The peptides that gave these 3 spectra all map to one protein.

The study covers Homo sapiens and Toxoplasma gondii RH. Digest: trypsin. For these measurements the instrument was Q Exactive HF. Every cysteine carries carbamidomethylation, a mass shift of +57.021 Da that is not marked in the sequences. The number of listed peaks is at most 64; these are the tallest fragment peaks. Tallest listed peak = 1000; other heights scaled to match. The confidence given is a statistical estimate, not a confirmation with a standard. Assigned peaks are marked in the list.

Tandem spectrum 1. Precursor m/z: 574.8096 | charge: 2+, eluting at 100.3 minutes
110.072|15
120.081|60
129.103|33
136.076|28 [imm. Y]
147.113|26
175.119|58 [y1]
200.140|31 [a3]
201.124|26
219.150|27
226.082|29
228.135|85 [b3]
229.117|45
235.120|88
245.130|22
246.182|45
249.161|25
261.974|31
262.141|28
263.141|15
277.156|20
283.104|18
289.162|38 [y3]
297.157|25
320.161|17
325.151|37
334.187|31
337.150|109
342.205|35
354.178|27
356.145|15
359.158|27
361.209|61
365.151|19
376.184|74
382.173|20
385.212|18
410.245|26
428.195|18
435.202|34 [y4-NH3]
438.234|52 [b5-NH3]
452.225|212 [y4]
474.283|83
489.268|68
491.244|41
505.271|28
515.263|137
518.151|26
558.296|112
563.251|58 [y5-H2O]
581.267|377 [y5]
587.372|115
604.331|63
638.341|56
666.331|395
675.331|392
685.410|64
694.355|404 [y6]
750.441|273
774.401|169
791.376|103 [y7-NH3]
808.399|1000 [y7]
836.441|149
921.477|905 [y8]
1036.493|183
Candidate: GGILNIEYGGR 0.99

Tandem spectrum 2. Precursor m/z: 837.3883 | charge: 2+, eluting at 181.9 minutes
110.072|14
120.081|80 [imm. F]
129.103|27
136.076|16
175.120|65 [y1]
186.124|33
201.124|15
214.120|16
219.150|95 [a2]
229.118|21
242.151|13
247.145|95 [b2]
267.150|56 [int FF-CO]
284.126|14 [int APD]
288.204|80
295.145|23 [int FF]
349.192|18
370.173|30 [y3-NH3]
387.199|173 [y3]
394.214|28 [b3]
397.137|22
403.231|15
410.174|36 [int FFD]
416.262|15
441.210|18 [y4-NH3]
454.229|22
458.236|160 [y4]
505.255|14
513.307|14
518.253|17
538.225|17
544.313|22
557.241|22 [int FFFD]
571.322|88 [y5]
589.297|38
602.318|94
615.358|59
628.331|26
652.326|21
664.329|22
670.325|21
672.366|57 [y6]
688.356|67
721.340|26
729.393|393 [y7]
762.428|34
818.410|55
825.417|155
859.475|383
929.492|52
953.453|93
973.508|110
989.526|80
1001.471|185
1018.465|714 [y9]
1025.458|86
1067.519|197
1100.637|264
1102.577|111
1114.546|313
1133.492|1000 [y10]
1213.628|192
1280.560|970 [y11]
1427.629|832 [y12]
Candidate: VFFFDCEGTLAPDR 0.99
Likely interfering peptide: TMTERPDIGIVLINQHVADDIR/3 at m/z 836.11, with y2 288.20, y3 403.23, y5 589.30, y7 825.42, b9 1001.47, y9 1067.52, b11 1213.63

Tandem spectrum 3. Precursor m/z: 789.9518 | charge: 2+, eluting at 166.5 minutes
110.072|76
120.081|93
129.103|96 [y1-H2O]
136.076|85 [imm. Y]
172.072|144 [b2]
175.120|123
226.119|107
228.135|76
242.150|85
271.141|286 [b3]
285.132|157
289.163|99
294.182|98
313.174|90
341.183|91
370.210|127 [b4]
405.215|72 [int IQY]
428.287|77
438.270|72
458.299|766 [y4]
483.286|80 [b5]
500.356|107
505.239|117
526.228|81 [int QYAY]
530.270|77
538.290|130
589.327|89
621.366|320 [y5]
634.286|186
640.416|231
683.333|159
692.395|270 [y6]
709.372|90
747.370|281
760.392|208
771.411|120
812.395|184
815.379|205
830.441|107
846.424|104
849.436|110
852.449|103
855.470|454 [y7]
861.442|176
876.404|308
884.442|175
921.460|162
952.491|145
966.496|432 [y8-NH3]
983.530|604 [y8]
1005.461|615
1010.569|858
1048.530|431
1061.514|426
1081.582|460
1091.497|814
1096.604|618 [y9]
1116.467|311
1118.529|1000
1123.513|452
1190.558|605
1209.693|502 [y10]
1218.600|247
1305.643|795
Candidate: GNVVLIQYAYPTIK 0.99

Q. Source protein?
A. Trehalose-6-phosphate synthase domain-containing protein (BN1205_054550, B9QHQ6, Toxoplasma gondii).

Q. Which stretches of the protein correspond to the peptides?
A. GGILNIEYGGR (479-489), GNVVLIQYAYPTIK (563-576), VFFFDCEGTLAPDR (775-788).

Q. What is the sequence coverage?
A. Coverage = 39/1222 residues = 3%.